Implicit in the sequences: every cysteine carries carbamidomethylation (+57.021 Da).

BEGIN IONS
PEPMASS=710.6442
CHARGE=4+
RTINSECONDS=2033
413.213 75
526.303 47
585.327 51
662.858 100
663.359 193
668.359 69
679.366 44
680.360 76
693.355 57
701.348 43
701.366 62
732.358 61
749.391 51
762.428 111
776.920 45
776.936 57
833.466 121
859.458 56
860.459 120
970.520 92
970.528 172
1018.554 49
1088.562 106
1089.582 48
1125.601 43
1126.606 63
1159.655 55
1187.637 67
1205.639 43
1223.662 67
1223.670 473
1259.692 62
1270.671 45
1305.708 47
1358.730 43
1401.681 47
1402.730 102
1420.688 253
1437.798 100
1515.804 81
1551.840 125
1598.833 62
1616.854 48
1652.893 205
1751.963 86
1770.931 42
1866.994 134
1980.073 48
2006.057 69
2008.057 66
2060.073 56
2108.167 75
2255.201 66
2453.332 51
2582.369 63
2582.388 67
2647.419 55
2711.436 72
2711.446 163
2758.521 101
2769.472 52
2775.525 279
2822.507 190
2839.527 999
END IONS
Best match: KEEVVM[Oxidation]KLDVTNLTPGVHAVHIHEK, strong, 90%
PTMs: oxidation on M6; Formula: C125H207N35O38S; Theoretical neutral mass: 2838.5062 Da; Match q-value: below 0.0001; Taxon: Chryseobacterium nematophagum
Peak labels: y3 = 413.21; y4 = 526.30; y5 = 663.36; y6 = 762.43; y7 = 833.47; y8 = 970.52; y10 = 1126.61; y11 = 1223.66; y12^2 = 662.86; y13 = 1437.80; y14 = 1551.84; y15 = 1652.89; y16 = 1751.96; y17 = 1866.99; y18 = 1980.07; y19 = 2108.17; y20 = 2255.20; y22 = 2453.33; y23 = 2582.37; y24 = 2711.44; b5 = 585.33; b6 = 732.36; b7 = 860.46; b9 = 1088.56; b10 = 1187.64; b12 = 1402.73; b13 = 1515.80; b14 = 1616.85; b16 = 1770.93; y11-H2O = 1205.64; y24-CH4SO = 2647.42; b6-CH4SO = 668.36; b11-H2O = 1270.67; b12-NH3^2 = 693.36; b13-H2O^2 = 749.39; b14-H2O = 1598.83; b19-H2O = 2060.07; parent = 2839.53

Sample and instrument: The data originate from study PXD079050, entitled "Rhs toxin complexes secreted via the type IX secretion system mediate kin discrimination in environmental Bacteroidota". The biological material was derived from Chryseobacterium nematophagum. The sample: material: culture supernatant (secreted proteins); time: overnight culture; extract: TCA precipitation. Proteins were proteolysed with trypsin. Recorded on timsTOF HT.